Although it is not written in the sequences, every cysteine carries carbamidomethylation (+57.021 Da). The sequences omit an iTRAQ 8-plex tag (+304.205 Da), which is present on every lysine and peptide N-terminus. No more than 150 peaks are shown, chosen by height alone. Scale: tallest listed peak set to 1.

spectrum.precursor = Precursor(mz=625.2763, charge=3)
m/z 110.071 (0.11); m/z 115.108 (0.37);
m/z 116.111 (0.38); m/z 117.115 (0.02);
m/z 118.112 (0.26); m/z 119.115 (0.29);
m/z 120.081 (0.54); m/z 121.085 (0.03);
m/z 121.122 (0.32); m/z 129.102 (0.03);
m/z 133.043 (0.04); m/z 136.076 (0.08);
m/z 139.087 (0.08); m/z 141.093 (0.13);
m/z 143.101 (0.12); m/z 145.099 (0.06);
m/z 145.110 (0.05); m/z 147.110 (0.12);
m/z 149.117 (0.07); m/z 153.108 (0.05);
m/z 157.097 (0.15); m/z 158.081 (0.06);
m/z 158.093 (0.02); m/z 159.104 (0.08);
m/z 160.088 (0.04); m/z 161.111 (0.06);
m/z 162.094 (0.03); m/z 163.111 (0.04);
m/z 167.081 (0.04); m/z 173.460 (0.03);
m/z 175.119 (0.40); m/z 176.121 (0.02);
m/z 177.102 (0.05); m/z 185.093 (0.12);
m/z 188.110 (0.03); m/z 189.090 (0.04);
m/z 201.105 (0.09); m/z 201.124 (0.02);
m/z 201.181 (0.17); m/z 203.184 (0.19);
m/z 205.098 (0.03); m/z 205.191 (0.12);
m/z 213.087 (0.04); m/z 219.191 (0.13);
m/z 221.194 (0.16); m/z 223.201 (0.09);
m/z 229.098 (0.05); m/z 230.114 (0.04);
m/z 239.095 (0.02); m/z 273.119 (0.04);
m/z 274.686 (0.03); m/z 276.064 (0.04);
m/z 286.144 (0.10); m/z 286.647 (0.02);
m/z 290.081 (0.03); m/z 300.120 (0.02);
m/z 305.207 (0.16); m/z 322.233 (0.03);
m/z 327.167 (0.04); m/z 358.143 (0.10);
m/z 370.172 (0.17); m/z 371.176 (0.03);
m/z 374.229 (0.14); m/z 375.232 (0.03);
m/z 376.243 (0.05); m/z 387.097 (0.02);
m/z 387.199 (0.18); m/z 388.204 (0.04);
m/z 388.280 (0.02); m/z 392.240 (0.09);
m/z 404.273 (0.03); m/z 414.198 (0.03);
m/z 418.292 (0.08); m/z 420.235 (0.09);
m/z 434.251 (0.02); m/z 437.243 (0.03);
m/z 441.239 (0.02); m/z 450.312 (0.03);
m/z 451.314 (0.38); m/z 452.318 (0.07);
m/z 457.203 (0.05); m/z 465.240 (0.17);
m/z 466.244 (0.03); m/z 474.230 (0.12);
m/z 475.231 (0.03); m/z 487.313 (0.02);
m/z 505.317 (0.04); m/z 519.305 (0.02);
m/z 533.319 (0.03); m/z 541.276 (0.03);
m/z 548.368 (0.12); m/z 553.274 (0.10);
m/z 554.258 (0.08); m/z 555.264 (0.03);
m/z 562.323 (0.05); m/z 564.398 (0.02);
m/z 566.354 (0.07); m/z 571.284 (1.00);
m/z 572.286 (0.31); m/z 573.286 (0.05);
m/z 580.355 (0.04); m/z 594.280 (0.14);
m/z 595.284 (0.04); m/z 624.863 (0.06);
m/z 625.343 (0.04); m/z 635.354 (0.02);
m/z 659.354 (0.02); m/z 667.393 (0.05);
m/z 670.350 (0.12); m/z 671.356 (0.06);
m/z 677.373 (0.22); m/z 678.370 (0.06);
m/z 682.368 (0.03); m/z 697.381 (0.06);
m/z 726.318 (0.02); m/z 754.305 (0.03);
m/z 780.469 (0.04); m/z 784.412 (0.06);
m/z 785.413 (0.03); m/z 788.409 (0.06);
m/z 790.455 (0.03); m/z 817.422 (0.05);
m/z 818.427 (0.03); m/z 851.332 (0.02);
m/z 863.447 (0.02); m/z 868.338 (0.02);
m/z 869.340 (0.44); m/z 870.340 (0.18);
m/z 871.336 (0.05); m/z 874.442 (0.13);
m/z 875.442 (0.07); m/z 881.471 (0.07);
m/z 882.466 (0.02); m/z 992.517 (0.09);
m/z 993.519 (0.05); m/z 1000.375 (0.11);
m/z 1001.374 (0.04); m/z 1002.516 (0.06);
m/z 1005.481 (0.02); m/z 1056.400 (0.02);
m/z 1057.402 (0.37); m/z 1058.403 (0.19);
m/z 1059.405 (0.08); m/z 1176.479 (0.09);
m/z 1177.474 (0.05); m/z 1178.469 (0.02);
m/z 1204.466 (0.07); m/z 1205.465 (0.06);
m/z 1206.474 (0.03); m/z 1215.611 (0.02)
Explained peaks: y1 +R at 175.119; y3 +PD at 387.199; y4 +S at 474.230; y5 +P at 571.284; y5(2+) at 286.144; y6 +V at 670.350; y7 +F at 817.422; y8 +G at 874.442; y9 +M at 1005.481; b1 +C at 465.240; b2 +E at 594.280; b3 +C at 754.305; b4 +D at 869.340; b5 +M at 1000.375; b6 +G at 1057.402; b7 +F at 1204.466; y1-NH3 at 158.093; y2-NH3 at 273.119; y3-NH3 at 370.172; y4-NH3 at 457.203; y5-H2O at 553.274; y5-NH3 at 554.258; y6-NH3(2+) at 327.167; b4-H2O at 851.332; a1 at 437.243; a3 at 726.318; a7 at 1176.479; int. PS-CO at 157.097; int. PS-H2O at 167.081; int. GF-CO at 177.102; int. PS at 185.093; int. GF at 205.098; int. PD at 213.087; int. CD at 276.064; int. EC at 290.081; int. SPD at 300.120; Imm-C(cam) at 133.043; reporter at 115.108; reporter at 116.111; reporter at 117.115; reporter at 118.112; reporter at 119.115; reporter at 121.122; y1 M+1 at 176.121; y5(2+) M+1 at 286.647; y3-NH3 M+1 at 371.176; y3 M+1 at 388.204; b1 M+1 at 466.244; y4 M+1 at 475.231; y5-NH3 M+1 at 555.264; y5 M+1 at 572.286; y5 M+2 at 573.286; b2 M+1 at 595.284; y6 M+1 at 671.356; y7 M+1 at 818.427; b4 M+1 at 870.340; b4 M+2 at 871.336; y8 M+1 at 875.442; b5 M+1 at 1001.374; b6 M+1 at 1058.403; b6 M+2 at 1059.405; a7 M+1 at 1177.474; a7 M+2 at 1178.469; b7 M+1 at 1205.465; b7 M+2 at 1206.474
Top hit: CECDMGFVPSPDR
Confidence: 99%
Modified residues: only the fixed ones
Theoretical neutral mass: 1872.8111 Da
Precursor mass error: -2.2 ppm
Cleavages seen: 11 of 12
Neutral mass: 1872.807 Da
Order not shown by the fragments: P11-D12

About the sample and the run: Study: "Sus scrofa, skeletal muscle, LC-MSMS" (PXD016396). Sample: Sus scrofa domesticus. Muscle lysed in SDS/urea buffer with PMSF, reduced with TCEP, alkylated with iodoacetamide, trypsin digested, iTRAQ 8-plex labelled, pooled and fractionated; nano-LC-MS/MS on an Orbitrap instrument. Proteolysis: trypsin. Mass spectrometer: Orbitrap Fusion. Fragmentation method: HCD.